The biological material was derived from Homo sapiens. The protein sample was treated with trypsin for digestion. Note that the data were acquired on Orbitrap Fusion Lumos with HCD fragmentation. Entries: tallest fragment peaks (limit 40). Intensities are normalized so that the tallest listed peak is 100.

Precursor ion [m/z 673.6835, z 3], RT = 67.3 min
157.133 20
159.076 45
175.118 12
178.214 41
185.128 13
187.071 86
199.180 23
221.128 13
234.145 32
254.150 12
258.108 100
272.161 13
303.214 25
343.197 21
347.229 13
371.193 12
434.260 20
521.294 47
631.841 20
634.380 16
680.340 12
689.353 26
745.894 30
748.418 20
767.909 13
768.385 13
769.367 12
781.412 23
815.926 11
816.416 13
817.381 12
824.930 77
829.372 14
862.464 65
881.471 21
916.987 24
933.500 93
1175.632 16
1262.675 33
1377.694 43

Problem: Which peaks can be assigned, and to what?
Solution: 234.145 -> y2+ +SK, 347.229 -> y3+ +L, 434.260 -> y4+ +S, 521.294 -> y5+ +S, 634.380 -> y6+ +L, 748.418 -> y7+ +N, 862.464 -> y8+ +N, 933.500 -> y9+ +A, 1175.632 -> y10+ +K(gg), 1262.675 -> y11+ +S, 631.841 -> y11++, 1377.694 -> y12+ +D, 689.353 -> y12++, 745.894 -> y13++ +L, 781.412 -> y14++ +A, 824.930 -> y15++ +S, 881.471 -> y16++ +L, 916.987 -> y17++ +A, 187.071 -> b2+ +GE, 258.108 -> b3+ +A, 371.193 -> b4+ +L, 815.926 -> y15-H2O++, 816.416 -> y15-NH3++, 159.076 -> a2+, 343.197 -> a4+, 157.133 -> internal AL-CO, 185.128 -> internal AL, 254.150 -> internal ALS-H2O, 272.161 -> internal ALS

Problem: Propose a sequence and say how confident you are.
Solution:
  GEALSALDSK(gg)ANNLSSLSK - near certain

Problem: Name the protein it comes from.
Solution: Vesicle-trafficking protein SEC22b (SEC22B, O75396), residues 160 to 178.

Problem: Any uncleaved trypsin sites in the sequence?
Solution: None were missed.

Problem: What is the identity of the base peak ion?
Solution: The ion b3+ accounts for m/z 258.108: the first 3 residues (GEA), charge 1+.